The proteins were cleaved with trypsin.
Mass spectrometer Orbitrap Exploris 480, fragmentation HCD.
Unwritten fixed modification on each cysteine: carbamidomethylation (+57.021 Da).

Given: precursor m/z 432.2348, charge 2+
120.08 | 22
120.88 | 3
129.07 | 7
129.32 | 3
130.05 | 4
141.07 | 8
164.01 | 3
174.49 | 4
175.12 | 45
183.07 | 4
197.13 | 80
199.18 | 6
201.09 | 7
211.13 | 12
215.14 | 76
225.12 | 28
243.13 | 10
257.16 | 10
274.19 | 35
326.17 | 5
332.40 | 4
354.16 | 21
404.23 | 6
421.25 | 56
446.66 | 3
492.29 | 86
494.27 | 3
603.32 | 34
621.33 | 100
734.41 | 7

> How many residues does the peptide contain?
7 amino acid residues.

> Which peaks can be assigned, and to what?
{"175.12": "y1", "274.19": "y2", "421.25": "y3", "492.29": "y4", "621.33": "y5", "734.41": "y6", "243.13": "b2", "257.16": "y2-NH3", "404.23": "y3-NH3", "603.32": "y5-H2O", "225.12": "b2-H2O", "354.16": "b3-H2O", "215.14": "a2", "183.07": "EA-H2O internal", "201.09": "EA internal", "120.08": "imm. F"}

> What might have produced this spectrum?
ELEAFVR
Probability correct: 99%

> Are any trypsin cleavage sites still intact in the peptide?
None present.